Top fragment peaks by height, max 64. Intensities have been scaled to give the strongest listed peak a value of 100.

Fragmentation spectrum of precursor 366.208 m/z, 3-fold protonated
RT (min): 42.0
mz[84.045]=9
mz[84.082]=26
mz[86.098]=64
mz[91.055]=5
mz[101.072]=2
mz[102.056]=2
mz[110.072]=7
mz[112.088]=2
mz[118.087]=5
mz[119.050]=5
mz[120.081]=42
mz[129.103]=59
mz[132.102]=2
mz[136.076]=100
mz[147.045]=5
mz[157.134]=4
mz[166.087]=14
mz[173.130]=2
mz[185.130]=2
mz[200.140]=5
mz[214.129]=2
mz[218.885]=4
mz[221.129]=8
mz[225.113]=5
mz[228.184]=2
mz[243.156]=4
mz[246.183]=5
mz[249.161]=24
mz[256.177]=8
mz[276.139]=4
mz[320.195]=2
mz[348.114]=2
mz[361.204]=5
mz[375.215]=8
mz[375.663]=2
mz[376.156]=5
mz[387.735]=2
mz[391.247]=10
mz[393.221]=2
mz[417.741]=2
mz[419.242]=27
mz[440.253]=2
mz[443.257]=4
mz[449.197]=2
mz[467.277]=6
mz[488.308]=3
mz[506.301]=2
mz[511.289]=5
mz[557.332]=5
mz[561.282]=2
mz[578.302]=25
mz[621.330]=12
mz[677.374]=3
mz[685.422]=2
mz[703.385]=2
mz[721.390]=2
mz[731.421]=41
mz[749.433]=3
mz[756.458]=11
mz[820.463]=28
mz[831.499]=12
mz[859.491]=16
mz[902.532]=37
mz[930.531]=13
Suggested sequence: YIAKDLM[+15.9949]KV
Conf.: 0.99
Modifications: oxidation on M7
Elemental formula: C50H85N11O14S
Calculated mass: 1095.5998 Da
Backbone bonds with an ion: 8 of 8
From protein: HEAT repeat-containing protein 1 (HEATR1, Q9H583)
Position in protein: 1013-1021
Species: Homo sapiens
Neutral mass: 1095.602 Da
Fragment matches: 118.087 y1; 246.183 y2; 393.221 y3; 506.301 y4; 621.330 y5; 749.433 y6; 375.215 y6++; 820.463 y7; 467.277 y8++; 557.332 y5-CH4SO; 685.422 y6-CH4SO; 731.421 y6-H2O; 249.161 a2; 320.195 a3; 157.134 int. IA-CO; 185.130 int. IA; 200.140 int. AK; 276.139 int. M[+15.9949]K; 376.156 int. DLM[+15.9949]; 84.082 immonium K-NH3; 86.098 immonium L/I; 136.076 immonium Y

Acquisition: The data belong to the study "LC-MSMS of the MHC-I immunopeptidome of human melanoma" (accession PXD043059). Material from Homo sapiens was analysed. Recorded for this sample: extract: MHC class I immunoprecipitated peptides. No protease was added before measurement. Run on orbitrap.